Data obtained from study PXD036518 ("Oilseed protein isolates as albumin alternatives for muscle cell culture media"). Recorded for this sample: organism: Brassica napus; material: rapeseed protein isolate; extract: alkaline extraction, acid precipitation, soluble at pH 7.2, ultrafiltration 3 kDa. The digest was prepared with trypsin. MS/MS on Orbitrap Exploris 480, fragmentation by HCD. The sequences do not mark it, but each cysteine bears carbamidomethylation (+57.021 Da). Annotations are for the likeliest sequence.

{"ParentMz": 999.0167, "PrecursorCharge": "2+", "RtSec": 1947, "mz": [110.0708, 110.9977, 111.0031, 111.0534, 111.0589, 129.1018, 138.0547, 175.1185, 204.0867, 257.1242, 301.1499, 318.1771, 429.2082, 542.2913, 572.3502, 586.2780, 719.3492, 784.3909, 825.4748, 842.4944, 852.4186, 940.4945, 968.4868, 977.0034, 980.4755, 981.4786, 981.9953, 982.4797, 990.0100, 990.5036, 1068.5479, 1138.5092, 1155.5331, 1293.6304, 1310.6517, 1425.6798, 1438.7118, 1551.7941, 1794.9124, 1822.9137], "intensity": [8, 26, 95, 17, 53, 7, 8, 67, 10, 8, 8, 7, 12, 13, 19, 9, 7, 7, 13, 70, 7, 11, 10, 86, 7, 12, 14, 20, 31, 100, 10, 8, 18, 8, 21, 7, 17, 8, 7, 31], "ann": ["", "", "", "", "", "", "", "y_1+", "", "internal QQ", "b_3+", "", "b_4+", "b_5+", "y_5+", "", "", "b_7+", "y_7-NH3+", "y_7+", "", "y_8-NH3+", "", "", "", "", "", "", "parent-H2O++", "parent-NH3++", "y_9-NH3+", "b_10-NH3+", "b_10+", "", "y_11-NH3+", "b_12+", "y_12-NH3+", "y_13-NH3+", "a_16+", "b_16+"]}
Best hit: TAQQLQNQQDNRGNIIR - 90%
PTMs: none
Theoretical neutral mass: 1996.0198 Da
Precursor error: -0.5 ppm
Explained intensity: 54%
Cleavages seen: 7 of 16
Measured neutral mass: 1996.019 Da